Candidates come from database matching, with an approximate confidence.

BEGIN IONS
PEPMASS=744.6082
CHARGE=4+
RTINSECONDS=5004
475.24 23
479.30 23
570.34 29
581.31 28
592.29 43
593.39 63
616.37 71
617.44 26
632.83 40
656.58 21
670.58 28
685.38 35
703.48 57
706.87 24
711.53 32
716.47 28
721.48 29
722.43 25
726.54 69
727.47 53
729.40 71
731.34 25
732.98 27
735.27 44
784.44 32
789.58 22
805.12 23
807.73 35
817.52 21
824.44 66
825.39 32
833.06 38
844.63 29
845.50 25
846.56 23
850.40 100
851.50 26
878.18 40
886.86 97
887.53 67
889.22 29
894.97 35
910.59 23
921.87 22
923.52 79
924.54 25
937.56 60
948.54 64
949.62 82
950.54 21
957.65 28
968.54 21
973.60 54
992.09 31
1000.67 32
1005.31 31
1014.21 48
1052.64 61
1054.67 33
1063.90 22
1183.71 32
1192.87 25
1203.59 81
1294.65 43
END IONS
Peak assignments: 479.30 (y4), 592.29 (y5 +I), 721.48 (y6 +E), 850.40 (y7 +E), 949.62 (y8 +V), 616.37 (b5), 729.40 (b6 +L), 973.60 (b8 +DE), 1203.59 (b10 +TE), 921.87 (b16 2+), 957.65 (b17 2+ +A), 1014.21 (b18 2+ +L), 1063.90 (b19 2+ +V), 1192.87 (b21 2+ +EE), 1054.67 (b19-H2O 2+), 1183.71 (b21-H2O 2+), 475.24 (a4), 617.44 (b5 isotope), 851.50 (y7 isotope), 950.54 (y8 isotope)
What it could be:
  MEELILDETEPQDALDALVEEINAQF 90%
Theoretical neutral mass: 2974.4005 Da
Matched intensity: 33%
Bonds covered: 11 of 25
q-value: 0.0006
Protein match: Multiple sugar transport system substrate-binding protein (SAMN02745229_01938, A0A1M5Z3V3)
Position in protein: 420-445
Species: Butyrivibrio fibrisolvens
Measured neutral mass: 2974.404 Da
Residues whose order the peaks leave open: M1-I5, D7-E8, T9-E10, P11-D16, N23-F26

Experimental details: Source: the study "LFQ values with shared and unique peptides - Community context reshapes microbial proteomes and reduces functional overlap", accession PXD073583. Conditions of this sample: medium: YCFA medium. Proteolysis: trypsin. Acquired with CID fragmentation. Fragment tolerance: 0.5 m/z.